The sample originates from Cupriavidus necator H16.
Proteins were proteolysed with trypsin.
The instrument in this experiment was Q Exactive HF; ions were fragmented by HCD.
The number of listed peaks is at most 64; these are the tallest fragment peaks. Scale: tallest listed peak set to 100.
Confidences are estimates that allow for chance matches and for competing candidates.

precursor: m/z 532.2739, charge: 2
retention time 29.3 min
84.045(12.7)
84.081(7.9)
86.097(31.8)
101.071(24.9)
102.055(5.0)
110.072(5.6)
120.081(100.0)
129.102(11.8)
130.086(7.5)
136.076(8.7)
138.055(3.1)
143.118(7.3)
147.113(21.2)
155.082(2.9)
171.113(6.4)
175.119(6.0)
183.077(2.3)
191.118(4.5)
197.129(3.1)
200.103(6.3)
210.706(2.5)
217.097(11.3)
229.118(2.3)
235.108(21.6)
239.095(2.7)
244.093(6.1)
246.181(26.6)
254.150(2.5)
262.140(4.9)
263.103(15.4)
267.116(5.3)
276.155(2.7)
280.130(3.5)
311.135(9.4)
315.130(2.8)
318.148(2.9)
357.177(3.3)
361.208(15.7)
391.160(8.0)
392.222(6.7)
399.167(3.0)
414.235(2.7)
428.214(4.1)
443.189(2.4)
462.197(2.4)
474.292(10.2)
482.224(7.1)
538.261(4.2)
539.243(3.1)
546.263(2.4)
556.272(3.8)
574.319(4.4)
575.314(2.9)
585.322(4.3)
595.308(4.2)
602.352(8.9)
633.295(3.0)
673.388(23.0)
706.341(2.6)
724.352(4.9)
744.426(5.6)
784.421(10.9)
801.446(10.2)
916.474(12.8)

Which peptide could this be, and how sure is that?
- FDQAQIDVK (near certain, 99%)

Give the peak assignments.
y1 at 147.113; y2 at 246.181; y3 at 361.208; y4 at 474.292; y5 at 602.352; y6 at 673.388; y7 at 801.446; y8 at 916.474; b2 at 263.103; b3 at 391.160; b4 at 462.197; y1-H2O at 129.102; y1-NH3 at 130.086; y5-NH3 at 585.322; y7-NH3 at 784.421; y7-H2O++ at 392.222; a2 at 235.108; int QA at 200.103; int ID at 229.118; int DQ at 244.093; int DQA at 315.130; int QID at 357.177; int AQID at 428.214; int DQAQ at 443.189; Imm-Q-NH3 at 84.045; Imm-K-NH3 at 84.081; Imm-L/I at 86.097; Imm-Q at 101.071; Imm-F at 120.081